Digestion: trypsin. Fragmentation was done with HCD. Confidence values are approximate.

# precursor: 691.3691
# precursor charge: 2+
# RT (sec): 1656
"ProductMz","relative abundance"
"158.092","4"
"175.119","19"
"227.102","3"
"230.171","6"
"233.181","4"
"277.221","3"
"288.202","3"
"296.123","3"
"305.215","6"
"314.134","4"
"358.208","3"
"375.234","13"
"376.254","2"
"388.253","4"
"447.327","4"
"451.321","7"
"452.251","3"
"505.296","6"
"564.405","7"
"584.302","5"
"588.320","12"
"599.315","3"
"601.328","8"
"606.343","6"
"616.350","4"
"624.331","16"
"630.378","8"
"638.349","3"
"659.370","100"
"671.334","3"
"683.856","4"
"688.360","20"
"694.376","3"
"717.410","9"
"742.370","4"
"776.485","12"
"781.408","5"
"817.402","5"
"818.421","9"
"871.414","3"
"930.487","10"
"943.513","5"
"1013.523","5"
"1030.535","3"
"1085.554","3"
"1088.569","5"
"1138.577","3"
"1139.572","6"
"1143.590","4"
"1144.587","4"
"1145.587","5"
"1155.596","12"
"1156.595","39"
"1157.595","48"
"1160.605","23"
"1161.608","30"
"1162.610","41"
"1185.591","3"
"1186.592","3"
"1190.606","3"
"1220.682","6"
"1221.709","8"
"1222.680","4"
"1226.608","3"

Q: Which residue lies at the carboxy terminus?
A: It is arginine (R).

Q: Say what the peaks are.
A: 175.119 (y1) | 288.202 (y2) | 375.234 (y3) | 601.328 (y5) | 688.360 (y6) | 817.402 (y7) | 930.487 (y8) | 452.251 (b1) | 694.376 (b3) | 781.408 (b4) | 158.092 (y1-NH3) | 358.208 (y3-NH3) | 584.302 (y5-NH3) | 671.334 (y6-NH3) | 630.378 (b3-CH4SO) | 717.410 (b4-CH4SO) | 1030.535 (b7-CH4SO) | 659.370 (p-CH4SO^2) | 305.215 (cleaved tag)

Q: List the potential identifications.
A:
1. [TMTpro]-M[Oxidation]LESPESLR | 99%

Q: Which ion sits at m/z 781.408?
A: m/z 781.408, ion b4, the first 4 residues (MLES), charge 1+.